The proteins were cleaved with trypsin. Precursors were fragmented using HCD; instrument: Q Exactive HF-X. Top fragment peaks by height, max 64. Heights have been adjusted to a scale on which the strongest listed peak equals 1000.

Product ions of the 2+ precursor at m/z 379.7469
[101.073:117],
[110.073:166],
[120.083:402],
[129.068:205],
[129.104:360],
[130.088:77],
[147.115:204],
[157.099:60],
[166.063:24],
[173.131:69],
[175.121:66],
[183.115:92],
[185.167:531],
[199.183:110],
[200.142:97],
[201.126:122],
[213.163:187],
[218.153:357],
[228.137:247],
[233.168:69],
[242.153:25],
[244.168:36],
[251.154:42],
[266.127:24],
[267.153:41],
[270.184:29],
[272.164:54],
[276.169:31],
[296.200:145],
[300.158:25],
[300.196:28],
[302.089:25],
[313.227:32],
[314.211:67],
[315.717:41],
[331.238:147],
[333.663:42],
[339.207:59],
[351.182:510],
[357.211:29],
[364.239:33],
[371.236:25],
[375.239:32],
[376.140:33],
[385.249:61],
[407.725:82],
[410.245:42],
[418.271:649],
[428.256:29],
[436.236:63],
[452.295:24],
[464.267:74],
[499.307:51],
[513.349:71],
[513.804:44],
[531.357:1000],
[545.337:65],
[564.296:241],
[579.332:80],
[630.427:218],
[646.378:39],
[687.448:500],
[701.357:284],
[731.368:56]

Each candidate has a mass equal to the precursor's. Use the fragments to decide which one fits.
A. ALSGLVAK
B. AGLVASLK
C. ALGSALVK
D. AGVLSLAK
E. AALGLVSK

Best fit: D
The counts of b and y ions that match are 5 for A, 7 for B, 3 for C, 11 for D and 2 for E.

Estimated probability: 99%
Annotated peaks:
m/z 101.07: a2
m/z 129.07: b2
m/z 129.10: y1-H2O
m/z 130.09: y1-NH3
m/z 147.12: y1
m/z 157.10: internal GV
m/z 185.17: internal VL-CO
m/z 200.14: a3
m/z 201.13: y2-NH3
m/z 213.16: internal VL
m/z 218.15: y2
m/z 228.14: b3
m/z 270.18: internal GVL
m/z 272.16: internal SLA
m/z 300.20: internal VLS
m/z 313.23: y3-H2O
m/z 314.21: y3-NH3
m/z 315.72: y6++
m/z 331.24: y3
m/z 371.24: p-NH3++
m/z 385.25: internal LSLA
m/z 410.25: b5-H2O
m/z 418.27: y4
m/z 428.26: b5
m/z 513.35: y5-H2O
m/z 531.36: y5
m/z 630.43: y6
m/z 687.45: y7